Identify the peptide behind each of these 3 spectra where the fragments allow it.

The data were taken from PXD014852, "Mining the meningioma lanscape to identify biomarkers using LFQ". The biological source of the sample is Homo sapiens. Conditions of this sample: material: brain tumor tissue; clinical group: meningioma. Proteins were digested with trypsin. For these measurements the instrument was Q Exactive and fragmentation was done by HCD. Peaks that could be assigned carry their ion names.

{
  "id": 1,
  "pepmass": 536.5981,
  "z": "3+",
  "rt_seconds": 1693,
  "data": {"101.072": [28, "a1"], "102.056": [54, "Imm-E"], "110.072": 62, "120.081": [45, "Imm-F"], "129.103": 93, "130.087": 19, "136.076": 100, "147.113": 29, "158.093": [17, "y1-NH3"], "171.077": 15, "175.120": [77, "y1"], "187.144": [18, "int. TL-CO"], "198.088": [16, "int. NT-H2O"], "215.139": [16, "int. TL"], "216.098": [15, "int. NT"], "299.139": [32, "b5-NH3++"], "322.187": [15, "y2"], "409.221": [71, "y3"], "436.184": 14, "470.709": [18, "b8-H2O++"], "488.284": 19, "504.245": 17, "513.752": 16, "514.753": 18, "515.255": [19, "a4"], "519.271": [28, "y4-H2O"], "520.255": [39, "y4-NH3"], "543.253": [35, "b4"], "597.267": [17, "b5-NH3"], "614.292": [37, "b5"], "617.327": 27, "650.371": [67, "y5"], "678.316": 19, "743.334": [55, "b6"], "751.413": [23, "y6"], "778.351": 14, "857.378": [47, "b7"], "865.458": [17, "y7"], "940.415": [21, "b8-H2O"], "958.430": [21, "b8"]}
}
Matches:
1. QREEAENTLQSFR (prob. 0.99)
Termini: one end was not made by the enzyme

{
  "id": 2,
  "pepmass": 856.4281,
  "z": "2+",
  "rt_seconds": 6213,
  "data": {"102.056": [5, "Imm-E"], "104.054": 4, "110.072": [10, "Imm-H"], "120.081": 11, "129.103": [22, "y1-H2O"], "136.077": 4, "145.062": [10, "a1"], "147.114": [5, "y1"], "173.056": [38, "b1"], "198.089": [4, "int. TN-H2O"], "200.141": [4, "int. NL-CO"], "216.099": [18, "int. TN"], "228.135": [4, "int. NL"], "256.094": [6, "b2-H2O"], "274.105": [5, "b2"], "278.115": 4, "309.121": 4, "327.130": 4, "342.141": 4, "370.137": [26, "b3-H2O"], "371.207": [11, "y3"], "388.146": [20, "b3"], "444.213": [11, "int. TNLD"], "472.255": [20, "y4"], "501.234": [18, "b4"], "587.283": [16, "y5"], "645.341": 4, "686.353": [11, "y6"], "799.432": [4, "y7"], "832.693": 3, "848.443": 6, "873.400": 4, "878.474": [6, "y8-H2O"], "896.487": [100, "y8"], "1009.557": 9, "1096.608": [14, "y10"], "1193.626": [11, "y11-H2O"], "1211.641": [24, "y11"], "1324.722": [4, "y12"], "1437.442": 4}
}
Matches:
1. (carb)-ETNLDSLPLVDTHSK (prob. 0.90)

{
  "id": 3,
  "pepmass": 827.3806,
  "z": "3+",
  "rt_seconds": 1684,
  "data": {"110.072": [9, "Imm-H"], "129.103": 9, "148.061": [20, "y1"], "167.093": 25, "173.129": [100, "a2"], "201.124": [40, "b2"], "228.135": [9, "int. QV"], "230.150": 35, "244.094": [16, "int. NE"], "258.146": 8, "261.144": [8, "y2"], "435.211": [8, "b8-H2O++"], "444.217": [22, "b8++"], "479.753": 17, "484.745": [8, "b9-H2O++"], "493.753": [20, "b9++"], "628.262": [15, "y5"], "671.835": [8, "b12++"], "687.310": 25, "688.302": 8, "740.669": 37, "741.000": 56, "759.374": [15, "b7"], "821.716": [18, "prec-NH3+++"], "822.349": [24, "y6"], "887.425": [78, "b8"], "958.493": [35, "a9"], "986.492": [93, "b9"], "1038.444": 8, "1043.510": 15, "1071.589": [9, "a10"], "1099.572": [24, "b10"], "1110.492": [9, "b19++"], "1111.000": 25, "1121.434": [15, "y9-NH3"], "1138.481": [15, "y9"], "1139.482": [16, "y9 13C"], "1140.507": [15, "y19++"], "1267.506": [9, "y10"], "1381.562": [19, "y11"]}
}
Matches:
1. TVETRDGQVINETSQH(cam)HDDLE (prob. 0.80)
2. TVETRDGQVINETSQHH(cam)DDLE (prob. 0.05)
The fragments leave the site open.